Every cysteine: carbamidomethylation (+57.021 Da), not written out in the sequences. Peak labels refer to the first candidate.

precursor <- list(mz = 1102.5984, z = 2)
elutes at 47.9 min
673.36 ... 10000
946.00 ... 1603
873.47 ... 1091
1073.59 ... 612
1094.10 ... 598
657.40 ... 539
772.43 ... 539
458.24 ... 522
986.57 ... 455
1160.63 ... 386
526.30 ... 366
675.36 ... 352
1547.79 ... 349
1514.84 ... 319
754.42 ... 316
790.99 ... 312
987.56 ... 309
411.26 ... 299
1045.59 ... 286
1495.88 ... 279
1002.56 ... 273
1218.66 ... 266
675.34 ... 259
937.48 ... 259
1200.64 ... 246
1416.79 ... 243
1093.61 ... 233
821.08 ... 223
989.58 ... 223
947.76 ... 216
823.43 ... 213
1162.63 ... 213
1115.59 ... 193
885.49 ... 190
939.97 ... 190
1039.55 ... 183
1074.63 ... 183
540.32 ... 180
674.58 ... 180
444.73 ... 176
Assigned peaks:
- 673.36: y6
- 772.43: y7
- 873.47: y8
- 986.57: y9
- 1073.59: y10
- 1160.63: y11
- 1547.79: y15
- 946.00: y18²⁺
- 1002.56: y19²⁺
- 411.26: b4
- 657.40: b6
- 937.48: y18-NH3²⁺
- 540.32: b5-H2O
- 754.42: b7-NH3
- 1200.64: b12-H2O
- 1514.84: b15-NH3
- 1093.61: parent-H2O²⁺
- 1094.10: parent-NH3²⁺
- 458.24: int. PFVN
Peptide call: ISLPFVNSSVSSLTVPSSNIR
Est. probability: 0.99
Alternative assignments: none found
Modified residues: none
Cleavages seen: 10 of 20
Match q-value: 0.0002
Observed mass: 2203.182 Da
Order not shown by the fragments: I1-S2, F5-V6, N7-V10, P16-R21

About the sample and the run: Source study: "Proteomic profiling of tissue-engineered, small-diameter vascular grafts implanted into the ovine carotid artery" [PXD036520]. The sample was obtained from Ovis aries. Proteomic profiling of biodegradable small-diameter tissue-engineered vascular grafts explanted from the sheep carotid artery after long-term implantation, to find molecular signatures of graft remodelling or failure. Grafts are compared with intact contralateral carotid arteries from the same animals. Protease used: trypsin. Source instrument: timsTOF Pro.